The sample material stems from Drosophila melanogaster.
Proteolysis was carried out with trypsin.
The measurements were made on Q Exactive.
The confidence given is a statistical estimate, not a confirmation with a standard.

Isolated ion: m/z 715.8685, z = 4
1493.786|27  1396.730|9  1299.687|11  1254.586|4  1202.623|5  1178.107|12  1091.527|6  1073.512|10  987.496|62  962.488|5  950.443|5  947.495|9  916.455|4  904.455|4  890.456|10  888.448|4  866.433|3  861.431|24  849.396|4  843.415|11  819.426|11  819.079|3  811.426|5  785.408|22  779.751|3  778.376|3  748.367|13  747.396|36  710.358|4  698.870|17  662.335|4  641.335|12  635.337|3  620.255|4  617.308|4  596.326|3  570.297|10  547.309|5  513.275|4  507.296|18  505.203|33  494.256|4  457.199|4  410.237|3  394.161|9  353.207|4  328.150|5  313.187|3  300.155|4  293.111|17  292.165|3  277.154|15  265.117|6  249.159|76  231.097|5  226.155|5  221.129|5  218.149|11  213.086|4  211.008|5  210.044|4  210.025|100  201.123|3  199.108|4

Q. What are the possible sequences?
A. IYETPETEYKIPPPSKPLDDLSEAK
Confidence: almost certain, 99%
Close rivals: -

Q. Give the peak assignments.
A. {"249.159": "a2", "987.496": "y9", "747.396": "y14 2+", "1493.786": "y14", "785.408": "y21 3+", "507.296": "int. PPPSK", "293.111": "int. YE", "698.870": "y13 2+", "277.154": "b2", "641.335": "y12-H2O 2+", "1299.687": "y12", "218.149": "y2", "890.456": "y8", "1396.730": "y13", "394.161": "int. YET", "265.117": "int. YE-CO", "231.097": "int. ET", "547.309": "y5", "328.150": "int. ETP", "226.155": "int. KP", "1202.623": "y11", "620.255": "int. PETEY", "494.256": "y9 2+", "1254.586": "b10", "916.455": "y24 3+", "199.108": "int. TP", "213.086": "int. ET-H2O", "662.335": "y6", "819.079": "y22 3+", "410.237": "int. PPSK", "313.187": "int. PSK", "201.123": "y2-NH3", "292.165": "int. YK"}

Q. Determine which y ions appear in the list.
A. y2, y5, y6, y8, y9, y11, y12, y13, y14, y21, y22 and y24.

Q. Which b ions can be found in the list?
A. b2 and b10.

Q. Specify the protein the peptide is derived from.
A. Small ribosomal subunit protein uS3 (RpS3, Q06559), residues 220 to 244 (not unique: other genes encoding it, 1).

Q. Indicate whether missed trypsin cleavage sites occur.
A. 1, after K10.